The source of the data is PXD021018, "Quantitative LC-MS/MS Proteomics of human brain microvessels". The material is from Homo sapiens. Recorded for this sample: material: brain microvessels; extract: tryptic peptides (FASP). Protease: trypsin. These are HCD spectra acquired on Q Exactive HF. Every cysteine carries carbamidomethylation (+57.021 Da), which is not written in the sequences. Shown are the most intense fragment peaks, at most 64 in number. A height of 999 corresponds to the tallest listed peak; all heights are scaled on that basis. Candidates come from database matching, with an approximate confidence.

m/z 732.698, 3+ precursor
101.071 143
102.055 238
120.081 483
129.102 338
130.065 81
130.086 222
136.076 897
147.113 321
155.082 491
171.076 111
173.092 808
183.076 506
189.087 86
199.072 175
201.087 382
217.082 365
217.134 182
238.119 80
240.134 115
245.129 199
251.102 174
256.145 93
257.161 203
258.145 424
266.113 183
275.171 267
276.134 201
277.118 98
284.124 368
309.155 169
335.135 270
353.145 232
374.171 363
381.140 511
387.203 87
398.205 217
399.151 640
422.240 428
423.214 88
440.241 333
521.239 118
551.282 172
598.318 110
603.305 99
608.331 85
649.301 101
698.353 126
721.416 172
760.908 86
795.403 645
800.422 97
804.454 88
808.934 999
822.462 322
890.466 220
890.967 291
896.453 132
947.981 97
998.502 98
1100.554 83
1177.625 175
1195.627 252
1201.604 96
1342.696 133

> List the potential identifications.
  EATDYPWRPALTPFEFQK (99%)

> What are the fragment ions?
808.934 y13++
136.076 imm(Y)
173.092 a2
795.403 y6
399.151 b4-H2O
183.076 b2-H2O
120.081 imm(F)
422.240 y3
258.145 y2-NH3
201.087 b2
284.124 b3-H2O
217.082 internal-TD
374.171 internal-PFE
129.102 y1-H2O
440.241 internal-PWR
147.113 y1
890.967 y14++ M+1
275.171 y2
102.055 a1
130.086 y1-NH3
890.466 y14++
398.205 y6++
257.161 y2-H2O
276.134 internal-FQ
245.129 internal-PF
217.134 internal-PF-CO
199.072 internal-TD-H2O
1177.625 y10
721.416 internal-PWRPAL
551.282 y4
101.071 imm(Q)
896.453 y7
698.353 y5
521.239 internal-PFEF
649.301 internal-PFEFQ
603.305 internal-YPWR
998.502 y16++
277.118 internal-FE
800.422 y13-NH3++
947.981 y15++
189.087 internal-TD-CO
608.331 internal-PWRPA

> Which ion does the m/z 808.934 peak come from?
The peak at m/z 808.934 is the ion y13++, which here means the last 13 residues (PWRPALTPFEFQK), charge 2+.

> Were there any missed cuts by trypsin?
No, none.

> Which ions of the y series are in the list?
y1, y2, y3, y4, y5, y6, y7, y10, y13, y14, y15 and y16.